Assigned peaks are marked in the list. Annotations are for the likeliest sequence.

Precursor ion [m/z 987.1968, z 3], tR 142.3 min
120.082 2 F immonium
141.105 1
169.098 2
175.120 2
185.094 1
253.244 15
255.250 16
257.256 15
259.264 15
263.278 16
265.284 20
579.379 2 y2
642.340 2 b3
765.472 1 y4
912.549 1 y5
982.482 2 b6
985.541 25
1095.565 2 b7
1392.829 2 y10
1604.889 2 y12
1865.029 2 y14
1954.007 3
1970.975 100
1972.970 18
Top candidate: [TMTpro]-YSSPQDLPYPDPAIAQFSVQK[TMTpro]
Probability correct: 90%
Formula: C124[13C]14H209N27[15N]4O40 | Monoisotopic mass: 2958.5624 Da | Mass error: +2.1 ppm | Cleavages seen: 8 of 20 | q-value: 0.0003 | Observed mass: 2958.569 Da | Order not shown by the fragments: Y1-S3, P4-D6, P8-Y9, P10-D11, P12-Q16, S18-V19, Q20-K21

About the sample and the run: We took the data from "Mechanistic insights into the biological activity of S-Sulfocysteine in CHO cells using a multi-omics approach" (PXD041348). This sample is of Cricetulus griseus origin. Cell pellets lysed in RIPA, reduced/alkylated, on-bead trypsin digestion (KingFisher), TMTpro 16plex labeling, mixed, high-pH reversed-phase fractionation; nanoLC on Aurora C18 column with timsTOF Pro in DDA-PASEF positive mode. The sample: run type: fraction series; strain: CHO-K1 GS; material: cells; extract: tryptic peptides, high pH reversed-phase fraction; fraction: fraction 3. Proteolytic enzyme: trypsin. Recorded on timsTOF Pro.